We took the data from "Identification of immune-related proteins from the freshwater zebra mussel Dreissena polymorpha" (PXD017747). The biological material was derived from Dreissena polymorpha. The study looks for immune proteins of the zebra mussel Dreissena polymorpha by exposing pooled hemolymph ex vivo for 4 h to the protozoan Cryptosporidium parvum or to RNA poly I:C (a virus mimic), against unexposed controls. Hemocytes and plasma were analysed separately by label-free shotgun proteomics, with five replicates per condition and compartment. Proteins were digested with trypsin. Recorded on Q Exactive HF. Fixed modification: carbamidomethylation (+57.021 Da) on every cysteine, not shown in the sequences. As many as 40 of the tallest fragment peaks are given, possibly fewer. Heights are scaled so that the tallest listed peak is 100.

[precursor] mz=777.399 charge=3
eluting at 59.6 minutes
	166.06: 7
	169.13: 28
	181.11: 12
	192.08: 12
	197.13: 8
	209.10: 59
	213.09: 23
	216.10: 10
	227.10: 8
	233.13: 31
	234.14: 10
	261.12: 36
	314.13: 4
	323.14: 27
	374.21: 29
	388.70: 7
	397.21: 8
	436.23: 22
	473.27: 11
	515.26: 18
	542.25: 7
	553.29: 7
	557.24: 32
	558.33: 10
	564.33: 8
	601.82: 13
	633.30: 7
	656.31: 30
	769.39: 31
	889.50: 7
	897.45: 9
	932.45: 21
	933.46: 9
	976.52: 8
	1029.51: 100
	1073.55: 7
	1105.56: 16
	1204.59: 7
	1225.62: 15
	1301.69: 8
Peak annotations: {"y2 +SK": 234.14, "y3 +Y": 397.21, "y4 +C": 557.24, "y5 +V": 656.31, "y6 +I": 769.39, "y7 +Y": 932.45, "y8 +P": 1029.51, "y8++": 515.26, "y10 +PV": 1225.62, "b2 +AH": 209.10, "b3 +N": 323.14, "b4 +L": 436.23, "b5 +K": 564.33, "b7++ +PD": 388.70, "b8 +I": 889.50, "b9 +S": 976.52, "b10 +E": 1105.56, "b10++": 553.29, "b11++ +P": 601.82, "b12 +V": 1301.69, "a2": 181.11, "int(PV-CO)": 169.13, "int(PV)": 197.13, "int(PD)": 213.09, "int(EP)": 227.10, "int(PY-CO)": 233.13, "int(PY)": 261.12, "int(SEP)": 314.13, "int(PYI)": 374.21, "int(VPYI)": 473.27, "int(PDISE)": 542.25, "int(PYIVC)": 633.30}
ID: AHNLKPDISEPVPYIVCYSK (prob. 0.99)
Chemical formula: C106H164N26O31S
Protein: Alpha-2-macroglobulin domain-containing protein (DPMN_187017, A0A9D4DPQ8)
Residues: 282-301
Organism: Dreissena polymorpha
Residues the ladder does not order: A1-H2, P6-D7, S19-K20